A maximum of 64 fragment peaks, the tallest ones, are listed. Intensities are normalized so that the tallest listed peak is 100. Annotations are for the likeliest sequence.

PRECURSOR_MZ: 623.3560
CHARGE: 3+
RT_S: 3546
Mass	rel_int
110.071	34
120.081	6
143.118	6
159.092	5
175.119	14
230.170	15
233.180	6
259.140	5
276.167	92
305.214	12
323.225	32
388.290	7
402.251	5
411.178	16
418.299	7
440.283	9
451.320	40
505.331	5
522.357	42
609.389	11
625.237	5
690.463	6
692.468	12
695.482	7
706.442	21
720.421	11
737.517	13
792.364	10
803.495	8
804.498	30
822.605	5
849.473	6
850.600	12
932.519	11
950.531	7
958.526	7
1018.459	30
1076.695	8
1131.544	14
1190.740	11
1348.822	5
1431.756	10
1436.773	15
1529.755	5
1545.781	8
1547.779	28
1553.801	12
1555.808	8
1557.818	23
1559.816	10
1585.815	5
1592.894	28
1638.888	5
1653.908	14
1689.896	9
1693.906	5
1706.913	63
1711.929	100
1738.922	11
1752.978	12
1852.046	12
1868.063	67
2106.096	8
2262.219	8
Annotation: 159.092 W immonium, 175.119 y1, 259.140 y2-NH3, 276.167 y2, 305.214 tag ion, 737.517 b1, 792.364 y6, 822.605 a2, 850.600 b2, 1018.459 y8, 1076.695 b4, 1131.544 y9, 1190.740 b5, 1592.894 b8, 1868.063 prec
Rank 1: (tmtpro)-K(tmtpro)LPENWTDTR
P(correct): 99%
Molecular formula: C71[13C]14H136N18[15N]4O24 | Monoisotopic mass: 1867.0449 Da | Bonds covered: 6 of 9 | Source protein: Low density lipoprotein receptor adapter protein 1 (Ldlrap1, D3ZAR1) | Residues: 29-38 | Precursor neutral mass: 1867.046 Da

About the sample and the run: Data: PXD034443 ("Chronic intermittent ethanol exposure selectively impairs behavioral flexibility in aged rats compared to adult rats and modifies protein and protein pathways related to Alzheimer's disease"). The sample material stems from Rattus norvegicus. Sample conditions: material: hippocampus; time: young adult (8 weeks old at start); tmt mix: ethanol gavage and water gavage rats; fraction: 8. The digestion used trypsin. Data acquired on Q Exactive HF.